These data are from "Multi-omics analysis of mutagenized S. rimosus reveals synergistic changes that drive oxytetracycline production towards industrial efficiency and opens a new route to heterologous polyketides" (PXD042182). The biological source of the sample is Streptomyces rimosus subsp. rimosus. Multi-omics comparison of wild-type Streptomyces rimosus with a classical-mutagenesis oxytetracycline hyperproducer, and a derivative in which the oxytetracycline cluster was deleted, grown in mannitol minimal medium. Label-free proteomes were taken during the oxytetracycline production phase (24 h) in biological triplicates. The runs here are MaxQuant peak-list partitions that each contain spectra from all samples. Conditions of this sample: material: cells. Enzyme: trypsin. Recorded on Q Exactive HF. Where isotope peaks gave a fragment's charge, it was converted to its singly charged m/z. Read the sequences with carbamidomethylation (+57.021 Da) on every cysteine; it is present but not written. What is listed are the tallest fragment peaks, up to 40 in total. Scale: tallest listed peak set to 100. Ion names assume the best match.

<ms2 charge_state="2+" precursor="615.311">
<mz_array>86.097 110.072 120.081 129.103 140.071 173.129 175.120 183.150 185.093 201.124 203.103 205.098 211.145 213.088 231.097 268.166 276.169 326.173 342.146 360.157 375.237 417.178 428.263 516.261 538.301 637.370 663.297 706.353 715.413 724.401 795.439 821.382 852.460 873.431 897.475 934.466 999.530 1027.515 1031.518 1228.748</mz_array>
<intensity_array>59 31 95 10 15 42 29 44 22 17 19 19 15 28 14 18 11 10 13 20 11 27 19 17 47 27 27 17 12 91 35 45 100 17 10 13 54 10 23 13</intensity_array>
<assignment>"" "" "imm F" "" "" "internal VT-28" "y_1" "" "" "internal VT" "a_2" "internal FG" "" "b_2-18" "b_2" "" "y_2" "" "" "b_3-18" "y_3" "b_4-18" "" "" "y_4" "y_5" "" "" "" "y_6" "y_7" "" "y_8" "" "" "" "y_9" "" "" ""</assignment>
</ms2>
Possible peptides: {"ETFGASVYVTR": 0.99}
Modified residues: none; Chemical formula: C55H84N14O18; Theoretical neutral mass: 1228.6088 Da; Bond coverage: 9 of 10; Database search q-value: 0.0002; Neutral mass: 1228.607 Da; Order not fixed by the main ion series: E1-T2